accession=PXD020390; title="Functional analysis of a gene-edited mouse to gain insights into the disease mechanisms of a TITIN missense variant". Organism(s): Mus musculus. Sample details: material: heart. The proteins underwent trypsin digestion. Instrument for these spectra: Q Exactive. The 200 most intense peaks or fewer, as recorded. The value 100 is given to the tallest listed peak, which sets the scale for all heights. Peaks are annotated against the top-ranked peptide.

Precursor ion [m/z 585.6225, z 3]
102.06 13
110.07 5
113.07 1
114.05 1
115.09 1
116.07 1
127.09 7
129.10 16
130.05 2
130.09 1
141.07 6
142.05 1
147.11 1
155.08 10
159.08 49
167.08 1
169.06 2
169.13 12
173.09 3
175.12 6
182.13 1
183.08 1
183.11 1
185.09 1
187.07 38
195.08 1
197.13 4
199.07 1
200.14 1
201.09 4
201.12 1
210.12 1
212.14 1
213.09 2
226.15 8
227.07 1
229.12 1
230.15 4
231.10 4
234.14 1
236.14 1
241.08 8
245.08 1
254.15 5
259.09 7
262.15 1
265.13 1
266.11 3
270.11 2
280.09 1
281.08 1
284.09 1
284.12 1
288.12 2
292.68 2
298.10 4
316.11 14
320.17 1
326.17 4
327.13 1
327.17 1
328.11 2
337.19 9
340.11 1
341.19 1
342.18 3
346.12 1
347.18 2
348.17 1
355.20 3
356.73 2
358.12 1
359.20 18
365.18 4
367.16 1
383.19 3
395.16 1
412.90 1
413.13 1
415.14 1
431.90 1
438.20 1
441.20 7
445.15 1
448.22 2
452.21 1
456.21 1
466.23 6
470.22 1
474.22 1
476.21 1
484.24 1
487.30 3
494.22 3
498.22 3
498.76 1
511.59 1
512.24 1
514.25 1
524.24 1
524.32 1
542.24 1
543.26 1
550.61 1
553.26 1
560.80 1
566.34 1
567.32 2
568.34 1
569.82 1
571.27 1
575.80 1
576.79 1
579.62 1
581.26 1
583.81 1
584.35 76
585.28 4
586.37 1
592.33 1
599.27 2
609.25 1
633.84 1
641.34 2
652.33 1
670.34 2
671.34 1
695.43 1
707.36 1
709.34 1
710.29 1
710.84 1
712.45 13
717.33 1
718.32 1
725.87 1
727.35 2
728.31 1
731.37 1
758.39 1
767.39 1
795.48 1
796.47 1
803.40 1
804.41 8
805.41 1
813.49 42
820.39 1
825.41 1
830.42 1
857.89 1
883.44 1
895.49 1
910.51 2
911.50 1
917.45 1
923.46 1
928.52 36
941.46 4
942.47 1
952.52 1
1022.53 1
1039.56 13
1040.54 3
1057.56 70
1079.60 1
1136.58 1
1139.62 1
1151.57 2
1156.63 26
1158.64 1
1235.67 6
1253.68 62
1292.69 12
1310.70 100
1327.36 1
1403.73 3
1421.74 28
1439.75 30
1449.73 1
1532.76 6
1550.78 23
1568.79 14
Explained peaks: 175.12 y1 +R, 262.15 y2 +S, 359.20 y3 +P, 487.30 y4 +K, 292.68 y5 2+ +P, 712.45 y6 +K, 356.73 y6 2+, 813.49 y7 +T, 928.52 y8 +D, 1057.56 y9 +E, 1156.63 y10 +V, 1253.68 y11 +P, 1310.70 y12 +G, 1439.75 y13 +E, 1568.79 y14 +E, 187.07 b2 +DA, 316.11 b3 +E, 445.15 b4 +E, 341.19 y3-H2O, 342.18 y3-NH3, 566.34 y5-H2O, 567.32 y5-NH3, 795.48 y7-H2O, 796.47 y7-NH3, 910.51 y8-H2O, 911.50 y8-NH3, 1039.56 y9-H2O, 1040.54 y9-NH3, 1235.67 y11-H2O, 1292.69 y12-H2O, 1421.74 y13-H2O, 1550.78 y14-H2O, 169.06 b2-H2O, 298.10 b3-H2O, 159.08 a2, 288.12 a3, 579.62 parent-H2O 3+, 127.09 GP-CO internal, 155.08 GP internal, 167.08 PS-H2O internal, 169.13 PV-CO internal, 173.09 AE-CO internal, 183.08 AE-H2O internal, 185.09 PS internal, 197.13 PV internal, 201.09 AE internal, 201.12 VE-CO internal, 212.14 TK-H2O internal, 226.15 KP internal, 227.07 ED-H2O internal, 229.12 VE internal, 230.15 TK internal, 231.10 EE-CO internal, 241.08 EE-H2O internal, 245.08 ED internal, 254.15 GPV internal, 259.09 EE internal, 266.11 EGP-H2O internal, 284.12 EGP internal, 326.17 PVE internal, 328.11 EDT-H2O internal, 346.12 EDT internal, 383.19 EGPV internal, 441.20 PVED internal, 474.22 EDTK internal, 542.24 PVEDT internal, 670.34 PVEDTK internal, 102.06 immonium E, 671.34 PVEDTK internal isotope
Putative peptide: DAEEGPVEDTKPKPSR
Assignment confidence: very high, 99%
Formula: C73H119N21O29
Monoisotopic mass: 1753.8483 Da
Cleavages seen: 14 of 15
From protein: Troponin T, cardiac muscle (Tnnt2, P50752)
Position in protein: 66-81
Neutral mass: 1753.846 Da
Residues the ladder does not order: D1-A2